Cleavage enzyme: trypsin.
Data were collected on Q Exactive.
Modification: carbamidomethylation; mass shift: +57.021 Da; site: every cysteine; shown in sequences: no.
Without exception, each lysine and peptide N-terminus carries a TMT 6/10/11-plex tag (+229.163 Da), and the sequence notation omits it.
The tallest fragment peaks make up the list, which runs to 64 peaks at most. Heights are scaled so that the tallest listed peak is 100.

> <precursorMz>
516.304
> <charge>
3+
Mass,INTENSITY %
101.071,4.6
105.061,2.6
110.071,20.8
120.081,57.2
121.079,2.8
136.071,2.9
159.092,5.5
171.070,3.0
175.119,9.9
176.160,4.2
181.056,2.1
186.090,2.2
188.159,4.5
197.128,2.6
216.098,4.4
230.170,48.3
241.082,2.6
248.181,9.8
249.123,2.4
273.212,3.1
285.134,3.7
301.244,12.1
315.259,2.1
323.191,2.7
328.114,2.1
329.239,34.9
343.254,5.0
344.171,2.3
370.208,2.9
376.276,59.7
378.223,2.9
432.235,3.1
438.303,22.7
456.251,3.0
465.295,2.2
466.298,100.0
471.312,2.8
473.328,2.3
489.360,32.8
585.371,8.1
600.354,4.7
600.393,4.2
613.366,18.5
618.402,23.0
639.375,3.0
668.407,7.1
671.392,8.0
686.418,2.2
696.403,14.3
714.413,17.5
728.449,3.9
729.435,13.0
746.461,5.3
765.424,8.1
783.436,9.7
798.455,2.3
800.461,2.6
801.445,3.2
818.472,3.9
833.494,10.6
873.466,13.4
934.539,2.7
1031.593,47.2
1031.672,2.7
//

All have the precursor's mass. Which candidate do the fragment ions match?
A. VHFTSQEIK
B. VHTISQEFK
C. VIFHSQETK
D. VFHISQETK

Answer: A

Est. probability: 99%
Annotated peaks: y1 +K = 376.28, y2 +I = 489.36, y3 +E = 618.40, y4 +Q = 746.46, y5 +S = 833.49, y6 +T = 934.54, b1 +V = 329.24, b2 +H = 466.30, b3 +F = 613.37, b4 +T = 714.41, b5 +S = 801.45, y3-H2O = 600.39, y4-H2O = 728.45, y4-NH3 = 729.44, b4-H2O = 696.40, b5-H2O = 783.44, b6-H2O²⁺ = 456.25, a1 = 301.24, a2 = 438.30, a3 = 585.37, a4 = 686.42, internal SQ = 216.10, internal FT = 249.12, internal HF = 285.13, imm Q = 101.07, imm H = 110.07, imm F = 120.08, cleaved tag = 230.17